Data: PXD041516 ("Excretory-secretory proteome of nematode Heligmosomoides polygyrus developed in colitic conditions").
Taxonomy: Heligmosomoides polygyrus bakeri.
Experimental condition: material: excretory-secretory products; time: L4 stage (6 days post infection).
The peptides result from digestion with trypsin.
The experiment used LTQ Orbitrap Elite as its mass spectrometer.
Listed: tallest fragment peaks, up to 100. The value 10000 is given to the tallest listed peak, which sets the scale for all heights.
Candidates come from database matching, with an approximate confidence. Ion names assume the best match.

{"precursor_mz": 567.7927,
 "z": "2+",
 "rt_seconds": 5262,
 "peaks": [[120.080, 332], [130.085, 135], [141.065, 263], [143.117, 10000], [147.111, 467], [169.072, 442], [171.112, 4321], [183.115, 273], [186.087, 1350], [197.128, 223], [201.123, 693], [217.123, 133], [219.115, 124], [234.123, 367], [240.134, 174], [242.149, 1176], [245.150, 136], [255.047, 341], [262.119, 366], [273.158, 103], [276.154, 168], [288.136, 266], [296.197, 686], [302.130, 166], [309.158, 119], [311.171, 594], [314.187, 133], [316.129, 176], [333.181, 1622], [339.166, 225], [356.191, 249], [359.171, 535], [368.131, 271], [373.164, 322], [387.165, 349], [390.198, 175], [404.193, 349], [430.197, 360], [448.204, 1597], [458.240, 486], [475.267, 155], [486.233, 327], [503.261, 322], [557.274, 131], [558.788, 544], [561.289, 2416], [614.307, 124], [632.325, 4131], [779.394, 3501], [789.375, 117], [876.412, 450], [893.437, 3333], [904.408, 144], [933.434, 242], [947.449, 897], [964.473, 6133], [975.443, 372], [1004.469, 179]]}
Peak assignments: 147.111 (y1), 276.154 (y2), 333.181 (y3), 448.204 (y4), 561.289 (y5), 632.325 (y6), 779.394 (y7), 390.198 (y7(2+)), 893.437 (y8), 964.473 (y9), 171.112 (b2), 242.149 (b3), 356.191 (b4), 503.261 (b5), 130.085 (y1-17), 430.197 (y4-18), 614.307 (y6-18), 876.412 (y8-17), 947.449 (y9-17), 339.166 (b4-17), 486.233 (b5-17), 557.274 (b6-17), 143.117 (a2), 475.267 (a5), 558.788 (p-18(2+)), 186.087 (internal-AN), 219.115 (internal-FA), 234.123 (internal-NF-28), 262.119 (internal-NF), 404.193 (internal-ANFA), 120.080 (imm F)
Interpretation: GIANFALDGEK
ID confidence: firm
Mods: none; Chemical formula: C50H79N13O17; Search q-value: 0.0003; Protein match: BZIP domain-containing protein (HPBE_LOCUS8975, A0A183FNB5); Organism: Heligmosomoides polygyrus; Observed mass: 1133.571 Da